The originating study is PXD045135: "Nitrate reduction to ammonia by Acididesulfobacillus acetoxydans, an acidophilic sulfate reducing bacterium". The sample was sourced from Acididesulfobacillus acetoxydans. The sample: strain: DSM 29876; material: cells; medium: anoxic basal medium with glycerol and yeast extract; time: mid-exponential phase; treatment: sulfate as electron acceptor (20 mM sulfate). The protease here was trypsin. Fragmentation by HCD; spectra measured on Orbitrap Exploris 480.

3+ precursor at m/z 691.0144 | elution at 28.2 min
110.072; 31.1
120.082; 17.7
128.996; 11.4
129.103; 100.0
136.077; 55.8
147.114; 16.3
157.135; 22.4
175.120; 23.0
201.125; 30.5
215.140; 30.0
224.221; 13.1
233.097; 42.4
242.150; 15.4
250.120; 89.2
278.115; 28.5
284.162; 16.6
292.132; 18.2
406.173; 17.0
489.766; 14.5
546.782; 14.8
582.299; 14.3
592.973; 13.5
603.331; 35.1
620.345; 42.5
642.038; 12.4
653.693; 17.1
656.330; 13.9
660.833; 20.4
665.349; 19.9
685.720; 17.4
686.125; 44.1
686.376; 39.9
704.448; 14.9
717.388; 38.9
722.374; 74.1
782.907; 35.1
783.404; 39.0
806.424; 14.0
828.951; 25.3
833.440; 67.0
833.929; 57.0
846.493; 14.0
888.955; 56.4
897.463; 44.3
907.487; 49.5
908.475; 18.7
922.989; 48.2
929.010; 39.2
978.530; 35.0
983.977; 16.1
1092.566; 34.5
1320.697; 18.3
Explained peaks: y1 +R 175.120; y5 665.349; y6 +G 722.374; y8 +GK 907.487; y9 +A 978.530; y9++ 489.766; y10 +N 1092.566; y10++ 546.782; y11++ +L 603.331; y12 +D 1320.697; y13++ +L 717.388; y14++ +M 782.907; y15++ +T 833.440; y16++ +Q 897.463; b2 +NY 278.115; b3 +Q 406.173; y16-NH3++ 888.955; a2 250.120; int(TM) 233.097; int(YQ) 292.132; imm Y 136.077; y14++ M+1 783.404
Best candidate: NYQTMLDLNAGKGPVYMR
Confidence: 0.99
Modifications: none
Chemical formula: C90H143N25O27S2
Intensity explained: 52%
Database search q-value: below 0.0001
Source protein: Adenylyl-sulfate reductase (DEACI_0465, A0A8S0XAH9)
Protein positions: 301-318
Measured neutral mass: 2070.021 Da